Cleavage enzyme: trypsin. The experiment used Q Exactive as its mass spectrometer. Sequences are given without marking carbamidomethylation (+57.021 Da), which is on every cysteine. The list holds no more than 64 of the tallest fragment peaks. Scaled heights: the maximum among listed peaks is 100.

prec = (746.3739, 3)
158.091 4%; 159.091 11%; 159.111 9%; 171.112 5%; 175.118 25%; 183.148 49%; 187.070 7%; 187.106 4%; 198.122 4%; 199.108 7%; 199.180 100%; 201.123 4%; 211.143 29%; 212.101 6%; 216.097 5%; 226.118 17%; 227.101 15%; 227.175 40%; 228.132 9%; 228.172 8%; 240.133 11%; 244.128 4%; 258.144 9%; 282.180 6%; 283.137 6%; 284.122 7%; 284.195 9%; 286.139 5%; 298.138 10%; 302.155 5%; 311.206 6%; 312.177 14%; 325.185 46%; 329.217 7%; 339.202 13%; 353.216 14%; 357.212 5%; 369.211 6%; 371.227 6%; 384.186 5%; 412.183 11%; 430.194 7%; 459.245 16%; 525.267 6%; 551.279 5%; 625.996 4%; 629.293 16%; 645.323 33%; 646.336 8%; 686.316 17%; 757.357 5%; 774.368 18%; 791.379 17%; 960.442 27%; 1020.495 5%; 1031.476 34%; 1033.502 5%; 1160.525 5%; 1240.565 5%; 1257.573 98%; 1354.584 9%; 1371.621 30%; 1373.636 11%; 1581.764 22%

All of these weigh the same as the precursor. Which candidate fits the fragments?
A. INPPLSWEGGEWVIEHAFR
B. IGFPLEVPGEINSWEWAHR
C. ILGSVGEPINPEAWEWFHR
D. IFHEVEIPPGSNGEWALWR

C, namely ILGSVGEPINPEAWEWFHR. Totals of matched b and y ions: 3 for A, 3 for B, 17 for C and 1 for D.

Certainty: 0.99
Matched peaks: 158.091 [y1-NH3]; 159.091 [imm(W)]; 159.111 [int SV-CO]; 171.112 [int LG]; 175.118 [y1]; 183.148 [int PI-CO]; 187.070 [int GE]; 187.106 [int SV]; 199.108 [int EP-CO]; 199.180 [a2]; 211.143 [int PI]; 212.101 [int NP]; 226.118 [int GSV-H2O]; 227.101 [int EP]; 227.175 [b2]; 228.132 [int IN]; 240.133 [int LGS-H2O]; 244.128 [int GSV]; 258.144 [int LGS]; 284.122 [int GEP]; 284.195 [b3]; 286.139 [int VGE]; 298.138 [int PEA]; 312.177 [y2]; 325.185 [int PIN]; 353.216 [b4-H2O]; 357.212 [int LGSV]; 371.227 [b4]; 412.183 [int NPEA]; 459.245 [y3]; 551.279 [int PINPE]; 629.293 [y9++]; 645.323 [y4]; 686.316 [y10++]; 774.368 [y5]; 791.379 [y12++]; 960.442 [y6]; 1031.476 [y7]; 1160.525 [y8]; 1240.565 [y9-NH3]; 1257.573 [y9]; 1354.584 [y10-NH3]; 1371.621 [y10]; 1581.764 [y12]